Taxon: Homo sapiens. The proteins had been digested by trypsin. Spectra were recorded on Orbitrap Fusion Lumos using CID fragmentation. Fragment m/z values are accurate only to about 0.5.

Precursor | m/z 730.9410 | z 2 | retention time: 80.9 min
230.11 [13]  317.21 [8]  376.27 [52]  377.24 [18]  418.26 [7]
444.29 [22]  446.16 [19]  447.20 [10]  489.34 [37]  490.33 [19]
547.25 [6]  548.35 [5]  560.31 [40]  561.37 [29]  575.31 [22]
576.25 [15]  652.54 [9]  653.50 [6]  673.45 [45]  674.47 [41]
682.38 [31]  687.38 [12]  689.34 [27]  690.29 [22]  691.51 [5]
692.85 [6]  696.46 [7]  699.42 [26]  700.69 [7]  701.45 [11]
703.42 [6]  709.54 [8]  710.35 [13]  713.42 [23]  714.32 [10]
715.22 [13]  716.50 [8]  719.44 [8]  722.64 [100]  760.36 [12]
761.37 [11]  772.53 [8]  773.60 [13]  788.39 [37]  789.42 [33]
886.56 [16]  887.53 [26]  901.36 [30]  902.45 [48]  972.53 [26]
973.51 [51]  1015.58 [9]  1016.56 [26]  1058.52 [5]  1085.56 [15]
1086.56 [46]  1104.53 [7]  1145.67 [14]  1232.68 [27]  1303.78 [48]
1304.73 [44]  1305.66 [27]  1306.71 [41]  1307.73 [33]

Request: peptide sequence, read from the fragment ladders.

Neutral mass 1459.867 Da (precursor m/z 730.9410, 2+).

Take water plus a proton (19.018) as the start and read the y series from the C-terminus:
y1 376.27: +357.25 = K(+229.16)
y2 489.34: +113.07 = L/I
y3 560.31: +70.97 = A
y4 673.45: +113.14 = L/I
y5 772.53: +99.08 = V
y6 886.56: +114.03 = N
y7 1015.58: +129.02 = E
Interval from the last y ion to the full peptide (MH+): 445.29 = a gap that may be D + T, or E + S, after taking off the terminal +229.16 (this step gives no order)

Reading from the N-terminal end, the b series starts at a proton (1.007):
b1 317.21: +316.20 = S with the terminal +229.16
b2 446.16: +128.95 = E
b3 575.31: +129.15 = E
b4 689.34: +114.03 = N
b5 788.39: +99.05 = V
b6 901.36: +112.97 = L/I
b7 972.53: +71.17 = A
b8 1085.56: +113.03 = L/I
Beyond the last b ion, up to the whole peptide (MH+, less water): 357.30 = K(+229.16)

The spectrum is assigned to [+229.1629]-SEENVLALK[+229.1629], calculated mass 1459.865 Da. Caveat: nothing in these steps tells L from I.

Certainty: 0.99
Fragment annotation:
y1	376.27
y2	489.34
y3	560.31
y4	673.45
y5	772.53
y6	886.56
y6²⁺	444.29
y7	1015.58
b1	317.21
b2	446.16
b3	575.31
b4	689.34
b5	788.39
b6	901.36
b7	972.53
b8	1085.56
a2	418.26
a3	547.25
a5	760.36
y1 M+1	377.24